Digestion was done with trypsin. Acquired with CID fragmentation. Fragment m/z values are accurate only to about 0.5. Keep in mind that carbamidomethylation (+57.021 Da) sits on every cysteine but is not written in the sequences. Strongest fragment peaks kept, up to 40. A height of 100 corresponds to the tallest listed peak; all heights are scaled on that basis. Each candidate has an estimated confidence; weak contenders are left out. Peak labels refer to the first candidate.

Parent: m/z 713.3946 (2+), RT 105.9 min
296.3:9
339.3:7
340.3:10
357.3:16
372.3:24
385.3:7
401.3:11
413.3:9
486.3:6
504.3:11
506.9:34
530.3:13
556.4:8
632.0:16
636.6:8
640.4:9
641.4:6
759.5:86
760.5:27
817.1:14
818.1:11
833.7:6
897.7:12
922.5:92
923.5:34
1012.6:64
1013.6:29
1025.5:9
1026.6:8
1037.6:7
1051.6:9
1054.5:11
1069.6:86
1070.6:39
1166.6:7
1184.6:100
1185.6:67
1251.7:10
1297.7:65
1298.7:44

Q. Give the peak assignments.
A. 339.3 is b3-18, 340.3 is b3-17, 357.3 is b3, 401.3 is y3, 486.3 is b4-18, 504.3 is b4, 530.3 is y4, 640.4 is y5-18 or y10-18^2+, 759.5 is y6, 760.5 is y6 isotope, 922.5 is y7, 923.5 is y7 isotope, 1025.5 is b8, 1051.6 is y8-18, 1069.6 is y8, 1070.6 is y8 isotope, 1166.6 is y9-18, 1184.6 is y9, 1185.6 is y9 isotope, 1251.7 is b10, 1297.7 is y10, 1298.7 is y10 isotope

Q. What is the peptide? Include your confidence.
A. KLDFYTQELLR
Reliability: very high, 99%

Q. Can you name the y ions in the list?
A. y3, y4, y6, y7, y8, y9 and y10.

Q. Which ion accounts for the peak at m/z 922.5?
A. Peak at m/z 922.5, assigned y7: the last 7 residues (YTQELLR), charge 1+.